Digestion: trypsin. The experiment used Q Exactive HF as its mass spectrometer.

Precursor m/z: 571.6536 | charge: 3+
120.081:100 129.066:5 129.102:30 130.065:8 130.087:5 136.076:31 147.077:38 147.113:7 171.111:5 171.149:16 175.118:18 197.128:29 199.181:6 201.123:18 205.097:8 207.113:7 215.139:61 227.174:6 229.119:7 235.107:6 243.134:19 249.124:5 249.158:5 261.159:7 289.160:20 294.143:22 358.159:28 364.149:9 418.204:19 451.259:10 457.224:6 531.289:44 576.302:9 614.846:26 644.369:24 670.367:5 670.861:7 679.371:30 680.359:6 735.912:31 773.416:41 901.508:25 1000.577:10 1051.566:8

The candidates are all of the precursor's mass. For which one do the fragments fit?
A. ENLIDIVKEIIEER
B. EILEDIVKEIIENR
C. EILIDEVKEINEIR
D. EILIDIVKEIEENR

B, EILEDIVKEIIENR. b and y ions matched to peaks: 1 for A, 13 for B, 10 for C and 6 for D.

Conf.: very high
Peak assignments: 175.12 [y1], 199.18 [internal-IL-CO], 201.12 [internal-DI-CO], 215.14 [a2], 227.17 [internal-IL], 229.12 [internal-DI], 243.13 [b2], 289.16 [y2], 358.16 [internal-LED], 418.20 [y3], 451.26 [y7++], 531.29 [y4], 614.85 [y10++], 644.37 [y5], 670.37 [y11-H2O++], 670.86 [y11-NH3++], 679.37 [y11++], 735.91 [y12++], 773.42 [y6], 901.51 [y7], 1000.58 [y8], 1051.57 [b9-H2O]